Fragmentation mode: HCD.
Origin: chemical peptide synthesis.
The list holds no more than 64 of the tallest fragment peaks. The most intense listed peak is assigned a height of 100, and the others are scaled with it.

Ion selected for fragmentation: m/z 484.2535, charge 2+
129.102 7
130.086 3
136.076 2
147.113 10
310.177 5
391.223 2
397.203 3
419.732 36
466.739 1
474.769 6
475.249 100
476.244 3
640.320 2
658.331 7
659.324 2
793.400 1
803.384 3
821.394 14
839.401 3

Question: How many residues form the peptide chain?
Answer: It has 8 residues.

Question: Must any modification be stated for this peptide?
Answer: None to report.

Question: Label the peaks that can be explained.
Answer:
ion	m/z
y1-18	129.102
y1-17	130.086
imm Y	136.076
y1	147.113
y2	310.177
y6^2	391.223
y7^2	419.732
parent-18^2	475.249
b6-18	640.320
b6	658.331
a7	793.400
b7-18	803.384
b7	821.394

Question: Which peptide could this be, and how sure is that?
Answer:
1. EGPRAFYK, 99%

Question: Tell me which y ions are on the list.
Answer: y1, y2, y6 and y7.

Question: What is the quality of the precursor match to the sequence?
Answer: theoretical_mz=484.2534; error=+0.1 ppm.